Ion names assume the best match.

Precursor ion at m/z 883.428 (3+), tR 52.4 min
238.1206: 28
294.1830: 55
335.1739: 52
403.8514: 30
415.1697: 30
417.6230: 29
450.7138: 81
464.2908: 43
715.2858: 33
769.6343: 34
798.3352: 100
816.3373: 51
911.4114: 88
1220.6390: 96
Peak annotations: 294.1830 = y_2 | 415.1697 = b_3 | 464.2908 = y_4 | 715.2858 = b_5 | 798.3352 = b_6-H2O | 816.3373 = b_6 | 911.4114 = b_7-H2O | 1220.6390 = y_11
Call: [Delta:H(2)C(2)]-VEC[Carbamidomethyl]HYTLPPGTM[Oxidation]PSASDWIGIFK
Assignment confidence: less likely
Alternative assignments: [Delta:H(2)C(2)]-VEC[Carbamidomethyl]HYTLPP[Oxidation]GTMPSASDWIGIFK (less likely)
Localization is not certain.

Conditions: The origin of the sample is Homo sapiens. Experimental condition: strain: Flp-In T-REx HEK293; material: cell lysate; genotype: stable expression of EGFP-CALCOCO1; treatment: bait: EGFP-CALCOCO1; extract: GFP immunoprecipitate. Digestion was done with trypsin. Setup: Q Exactive, HCD.